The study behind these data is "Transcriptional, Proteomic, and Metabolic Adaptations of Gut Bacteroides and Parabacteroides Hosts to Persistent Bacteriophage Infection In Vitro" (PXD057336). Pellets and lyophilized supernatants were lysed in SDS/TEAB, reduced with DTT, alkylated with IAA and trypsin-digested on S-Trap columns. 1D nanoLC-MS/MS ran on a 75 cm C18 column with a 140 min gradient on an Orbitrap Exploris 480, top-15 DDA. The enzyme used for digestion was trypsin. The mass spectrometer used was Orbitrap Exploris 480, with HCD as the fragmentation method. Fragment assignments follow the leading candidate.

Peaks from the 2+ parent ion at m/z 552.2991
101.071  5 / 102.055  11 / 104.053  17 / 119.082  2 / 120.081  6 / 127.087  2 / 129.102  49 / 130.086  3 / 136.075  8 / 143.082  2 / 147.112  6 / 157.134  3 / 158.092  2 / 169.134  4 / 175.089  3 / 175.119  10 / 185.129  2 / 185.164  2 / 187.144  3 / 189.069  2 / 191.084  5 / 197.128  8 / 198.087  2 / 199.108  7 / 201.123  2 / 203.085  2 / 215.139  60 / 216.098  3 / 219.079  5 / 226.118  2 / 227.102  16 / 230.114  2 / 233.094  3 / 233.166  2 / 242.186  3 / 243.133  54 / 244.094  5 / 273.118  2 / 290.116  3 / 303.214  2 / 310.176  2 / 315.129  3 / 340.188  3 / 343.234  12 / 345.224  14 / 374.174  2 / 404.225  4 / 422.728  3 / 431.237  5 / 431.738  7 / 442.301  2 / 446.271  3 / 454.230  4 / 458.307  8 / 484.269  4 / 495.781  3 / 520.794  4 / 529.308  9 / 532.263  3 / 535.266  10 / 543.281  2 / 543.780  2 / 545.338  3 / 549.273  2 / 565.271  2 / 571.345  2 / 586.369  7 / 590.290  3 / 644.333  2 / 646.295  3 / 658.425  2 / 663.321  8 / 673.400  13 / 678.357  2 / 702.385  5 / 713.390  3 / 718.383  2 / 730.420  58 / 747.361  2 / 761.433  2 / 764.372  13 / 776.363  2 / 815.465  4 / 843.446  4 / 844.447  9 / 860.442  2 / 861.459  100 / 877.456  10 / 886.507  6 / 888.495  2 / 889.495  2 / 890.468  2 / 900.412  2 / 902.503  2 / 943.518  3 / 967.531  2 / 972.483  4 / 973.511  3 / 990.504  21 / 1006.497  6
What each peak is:
m/z 175.119: y1+
m/z 345.224: y3+
m/z 458.307: y4+
m/z 586.369: y5+
m/z 673.400: y6+
m/z 730.420: y7+
m/z 861.459: y8+
m/z 431.237: y8++
m/z 990.504: y9+
m/z 243.133: b2+
m/z 374.174: b3+
m/z 158.092: y1-NH3+
m/z 713.390: y7-NH3+
m/z 843.446: y8-H2O+
m/z 972.483: y9-H2O+
m/z 215.139: a2+
m/z 543.780: parent-NH3++
m/z 189.069: MG internal
m/z 198.087: SQ-H2O internal
m/z 216.098: SQ internal
m/z 273.118: GSQ internal
m/z 101.071: Q immonium
m/z 102.055: E immonium
m/z 104.053: M immonium
Plausible peptides:
1. LEMGSQLGLR (0.99)
Chemical formula: C46H82N14O15S; Calculated mass: 1102.5805 Da; Mass error: +2.9 ppm; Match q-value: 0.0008; Neutral mass: 1102.584 Da; Residues the ladder does not order: G8-L9
Likely co-fragmented peptide: DKFQAINEANEVLSDPEKR, charge 4, m/z 551.53; its peaks: y2+ 303.214, y4+ 529.308, b5+ 590.290, y5+ 644.333, y7+ 844.447, y8+ 943.518